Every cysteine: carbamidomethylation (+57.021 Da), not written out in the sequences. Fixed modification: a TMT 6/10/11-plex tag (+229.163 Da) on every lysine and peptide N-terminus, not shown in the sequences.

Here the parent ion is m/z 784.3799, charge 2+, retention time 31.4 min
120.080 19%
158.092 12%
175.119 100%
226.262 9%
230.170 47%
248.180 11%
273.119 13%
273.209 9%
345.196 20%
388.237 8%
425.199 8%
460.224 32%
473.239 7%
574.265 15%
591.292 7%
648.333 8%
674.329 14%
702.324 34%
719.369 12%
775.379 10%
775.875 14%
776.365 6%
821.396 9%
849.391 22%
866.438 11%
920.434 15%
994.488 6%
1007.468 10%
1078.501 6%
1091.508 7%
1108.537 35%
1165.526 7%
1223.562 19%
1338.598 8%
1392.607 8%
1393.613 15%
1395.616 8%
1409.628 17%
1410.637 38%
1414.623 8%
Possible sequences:
1. DN[Deamidated]NQFASASLDR | very strong
Mods: deamidation on N2 | Formula: C62[13C]4H103N18[15N]O25 | Calculated monoisotopic mass: 1566.7477 Da | Precursor mass error: -1.6 ppm | Backbone bonds with an ion: 10 of 11 | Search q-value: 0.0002 | Taxon: Homo sapiens | Order taken from the database: L10-D11
Peak annotations: 120.080 = imm. F | 158.092 = y1-NH3 | 175.119 = y1 | 230.170 = tag ion | 273.119 = y2-NH3 | 345.196 = b1 | 460.224 = b2 | 473.239 = y4-NH3 | 574.265 = b3 | 648.333 = y6 | 674.329 = a4 | 702.324 = b4 | 719.369 = y7 | 775.379 = p-H2O(2+) | 775.875 = p-NH3(2+) | 821.396 = a5 | 849.391 = b5 | 866.438 = y8 | 920.434 = b6 | 994.488 = y9 | 1007.468 = b7 | 1078.501 = b8 | 1091.508 = y10-NH3 | 1108.537 = y10 | 1165.526 = b9 | 1223.562 = y11

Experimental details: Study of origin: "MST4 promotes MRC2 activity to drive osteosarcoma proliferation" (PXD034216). Origin (species): Homo sapiens. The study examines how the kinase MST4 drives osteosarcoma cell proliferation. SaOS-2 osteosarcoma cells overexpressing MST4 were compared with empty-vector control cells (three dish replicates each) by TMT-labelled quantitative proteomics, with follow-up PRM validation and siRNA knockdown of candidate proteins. Digestion protease: trypsin. Recorded with HCD fragmentation (instrument: Orbitrap Fusion).